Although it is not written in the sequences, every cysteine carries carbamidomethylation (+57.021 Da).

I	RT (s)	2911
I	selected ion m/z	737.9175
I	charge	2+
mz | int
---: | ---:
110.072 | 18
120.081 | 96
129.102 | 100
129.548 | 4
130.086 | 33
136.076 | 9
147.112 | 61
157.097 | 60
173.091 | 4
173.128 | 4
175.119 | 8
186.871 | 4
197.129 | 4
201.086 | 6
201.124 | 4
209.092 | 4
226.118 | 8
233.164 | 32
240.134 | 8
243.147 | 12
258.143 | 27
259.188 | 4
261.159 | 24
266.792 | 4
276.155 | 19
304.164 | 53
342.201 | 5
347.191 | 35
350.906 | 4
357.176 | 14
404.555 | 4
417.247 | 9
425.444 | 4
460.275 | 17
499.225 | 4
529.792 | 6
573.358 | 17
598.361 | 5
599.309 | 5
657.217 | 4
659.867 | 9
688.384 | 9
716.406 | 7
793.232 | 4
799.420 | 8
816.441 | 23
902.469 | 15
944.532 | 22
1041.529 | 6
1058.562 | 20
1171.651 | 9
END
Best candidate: [Carbamyl]-LFLNKQDLLAEK
Conf.: 99%
Other possibilities: none
Mods: carbamylation on the N-terminus; Molecular formula: C67H111N17O20; Precursor mass error: +0.9 ppm; Share of listed intensity explained: 81%; Protein: Guanine nucleotide-binding protein G(s) subunit alpha isoforms short (GNAS, P63092); Residues: 289-300; Neutral mass: 1473.820 Da; Order taken from the database: none
Annotation:
129.102 a1
120.081 Imm-F
147.112 y1
157.097 b1
304.164 b2
347.191 y3
130.086 y1-17
233.164 internal FL-28
258.143 y2-18
261.159 internal FL
816.441 y7
944.532 y8
276.155 y2
573.358 y5
460.275 y4
902.469 b7
357.176 internal QDL
688.384 y6
659.867 y11^2
1171.651 y10
417.247 b3
799.420 y7-17
529.792 y9^2
201.086 internal AE
342.201 internal DLL
173.091 internal AE-28

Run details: The specimen is from Homo sapiens. Sample conditions: material: lung tissue; clinical group: lung squamous cell carcinoma tumor; method: label-free LC-MS/MS, Q Exactive, basic reversed-phase fractionation; fraction: bRPLC fraction 03. Acquired with HCD fragmentation.